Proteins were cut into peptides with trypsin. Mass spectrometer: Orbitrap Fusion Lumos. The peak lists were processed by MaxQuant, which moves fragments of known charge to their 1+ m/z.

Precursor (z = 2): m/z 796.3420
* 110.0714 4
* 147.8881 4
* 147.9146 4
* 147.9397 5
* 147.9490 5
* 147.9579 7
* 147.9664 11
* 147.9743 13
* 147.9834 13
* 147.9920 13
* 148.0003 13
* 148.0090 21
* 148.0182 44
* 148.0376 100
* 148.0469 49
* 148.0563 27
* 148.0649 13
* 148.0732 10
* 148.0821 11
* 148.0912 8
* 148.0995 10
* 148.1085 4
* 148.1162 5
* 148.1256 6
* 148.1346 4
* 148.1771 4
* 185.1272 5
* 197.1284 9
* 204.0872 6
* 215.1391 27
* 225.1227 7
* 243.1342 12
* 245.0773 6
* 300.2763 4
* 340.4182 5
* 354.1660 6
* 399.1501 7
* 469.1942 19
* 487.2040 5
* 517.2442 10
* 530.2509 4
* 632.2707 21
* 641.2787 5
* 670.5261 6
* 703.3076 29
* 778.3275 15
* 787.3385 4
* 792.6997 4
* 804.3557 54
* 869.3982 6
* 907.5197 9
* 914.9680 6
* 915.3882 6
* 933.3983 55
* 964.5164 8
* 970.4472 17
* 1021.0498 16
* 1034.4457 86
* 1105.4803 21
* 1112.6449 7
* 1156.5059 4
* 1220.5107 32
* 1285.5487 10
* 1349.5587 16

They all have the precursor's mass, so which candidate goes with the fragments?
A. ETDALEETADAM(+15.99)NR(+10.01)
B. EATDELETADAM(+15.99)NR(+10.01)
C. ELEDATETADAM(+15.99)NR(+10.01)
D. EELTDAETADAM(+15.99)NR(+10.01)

The answer is ELEDATETADAM(+15.99)NR(+10.01), option C.

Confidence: 99%
What each peak is: 185.1272 y1, 215.1391 a2, 225.1227 b2-H2O, 243.1342 b2, 245.0773 int. ED, 354.1660 b3-H2O, 469.1942 b4-H2O, 487.2040 b4, 517.2442 y4, 632.2707 y5, 641.2787 b6-H2O, 703.3076 y6, 787.3385 p-H2O++, 804.3557 y7, 869.3982 y8-CH4SO, 915.3882 y8-H2O, 933.3983 y8, 970.4472 y9-CH4SO, 1034.4457 y9, 1105.4803 y10, 1156.5059 y11-CH4SO, 1220.5107 y11, 1285.5487 y12-CH4SO, 1349.5587 y12